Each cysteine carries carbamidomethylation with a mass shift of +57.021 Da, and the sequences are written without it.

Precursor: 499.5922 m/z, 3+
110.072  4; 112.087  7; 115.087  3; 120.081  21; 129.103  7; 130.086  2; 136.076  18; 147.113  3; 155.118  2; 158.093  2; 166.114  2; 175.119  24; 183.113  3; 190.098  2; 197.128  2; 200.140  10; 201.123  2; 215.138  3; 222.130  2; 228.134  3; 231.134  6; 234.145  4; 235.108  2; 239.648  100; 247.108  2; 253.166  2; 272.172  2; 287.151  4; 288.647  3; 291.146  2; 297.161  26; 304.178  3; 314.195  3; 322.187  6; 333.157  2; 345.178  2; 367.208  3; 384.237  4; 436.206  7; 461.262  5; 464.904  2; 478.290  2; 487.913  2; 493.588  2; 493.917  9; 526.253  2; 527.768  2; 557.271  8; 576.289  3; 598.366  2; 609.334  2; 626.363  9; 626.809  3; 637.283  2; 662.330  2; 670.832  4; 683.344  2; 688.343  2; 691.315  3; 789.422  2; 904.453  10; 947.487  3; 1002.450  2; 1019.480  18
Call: NLRLEYDDFRR
How sure: near certain, 99%
Calculated mass: 1495.7532 Da; Bond coverage: 8 of 10; Measured neutral mass: 1495.755 Da; Order taken from the database: N1-L2, L4-E5
Assignments:
110.072  4 unknown; 112.087  7 R-NH3 immonium; 115.087  3 unknown; 120.081  21 F immonium; 129.103  7 unknown; 130.086  2 unknown; 136.076  18 Y immonium; 147.113  3 unknown; 155.118  2 unknown; 158.093  2 y1-NH3; 166.114  2 y2++; 175.119  24 y1; 183.113  3 unknown; 190.098  2 unknown; 197.128  2 unknown; 200.140  10 a2; 201.123  2 unknown; 215.138  3 unknown; 222.130  2 unknown; 228.134  3 b2; 231.134  6 y3-NH3++; 234.145  4 unknown; 235.108  2 unknown; 239.648  100 y3++; 247.108  2 unknown; 253.166  2 unknown; 272.172  2 unknown; 287.151  4 unknown; 288.647  3 y4-NH3++; 291.146  2 unknown; 297.161  26 y4++; 304.178  3 int(FR); 314.195  3 y2-NH3; 322.187  6 unknown; 333.157  2 unknown; 345.178  2 unknown; 367.208  3 b3-NH3; 384.237  4 b3; 436.206  7 y6++; 461.262  5 y3-NH3; 464.904  2 unknown; 478.290  2 y3; 487.913  2 unknown; 493.588  2 parent-H2O+++; 493.917  9 parent-NH3+++; 526.253  2 unknown; 527.768  2 unknown; 557.271  8 y8++; 576.289  3 y4-NH3; 598.366  2 a5; 609.334  2 b5-NH3; 626.363  9 b5; 626.809  3 y9-NH3++; 637.283  2 unknown; 662.330  2 unknown; 670.832  4 unknown; 683.344  2 y10-NH3++; 688.343  2 unknown; 691.315  3 y5-NH3; 789.422  2 b6; 904.453  10 b7; 947.487  3 unknown; 1002.450  2 b8-NH3; 1019.480  18 b8

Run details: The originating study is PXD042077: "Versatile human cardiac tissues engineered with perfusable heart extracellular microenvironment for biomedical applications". Sample origin: Sus scrofa domesticus. Sample conditions: material: decellularized heart extracellular matrix hydrogel. Protein cleavage by trypsin. Which instrument and fragmentation? Q Exactive HF and HCD.